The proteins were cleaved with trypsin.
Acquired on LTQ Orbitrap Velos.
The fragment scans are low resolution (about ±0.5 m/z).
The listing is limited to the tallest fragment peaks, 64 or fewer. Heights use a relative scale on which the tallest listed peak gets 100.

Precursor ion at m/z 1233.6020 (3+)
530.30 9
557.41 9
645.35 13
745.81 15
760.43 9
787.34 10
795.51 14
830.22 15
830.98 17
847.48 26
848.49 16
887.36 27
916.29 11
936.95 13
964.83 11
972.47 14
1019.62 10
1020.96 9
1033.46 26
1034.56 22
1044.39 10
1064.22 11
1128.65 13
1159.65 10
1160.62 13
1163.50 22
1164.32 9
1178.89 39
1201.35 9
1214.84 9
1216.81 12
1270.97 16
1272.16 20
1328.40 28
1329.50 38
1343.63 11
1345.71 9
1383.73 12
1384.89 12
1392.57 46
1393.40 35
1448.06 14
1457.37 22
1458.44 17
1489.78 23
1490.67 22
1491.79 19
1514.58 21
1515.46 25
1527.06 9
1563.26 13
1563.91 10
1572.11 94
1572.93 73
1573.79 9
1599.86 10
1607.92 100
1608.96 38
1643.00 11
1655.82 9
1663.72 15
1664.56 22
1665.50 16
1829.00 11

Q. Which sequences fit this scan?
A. VLC(cam)LADDEQDALTQLAAVLAVGSQALWSDDAFHR
Estimated confidence: 99%

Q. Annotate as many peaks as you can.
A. 530.30 -> y4, 557.41 -> b5, 645.35 -> y5, 760.43 -> y6, 787.34 -> b7, 847.48 -> y7, 848.49 -> y7 13C, 936.95 -> y17++, 972.47 -> y18++, 1020.96 -> b19++, 1033.46 -> y8, 1044.39 -> b9, 1064.22 -> y20++, 1159.65 -> b10, 1178.89 -> y22++, 1270.97 -> y24++, 1328.40 -> y25++, 1343.63 -> b12, 1345.71 -> y11, 1392.57 -> y26++, 1489.78 -> y13, 1490.67 -> y13 13C, 1514.58 -> y28++, 1572.11 -> y29++

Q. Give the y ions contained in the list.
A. y4, y5, y6, y7, y8, y11, y13, y17, y18, y20, y22, y24, y25, y26, y28 and y29.

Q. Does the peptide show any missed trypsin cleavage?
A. Missed sites: 0.

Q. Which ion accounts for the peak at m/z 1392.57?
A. m/z 1392.57: y26++, the last 26 residues (QDALTQLAAVLAVGSQALWSDDAFHR), charge 2+.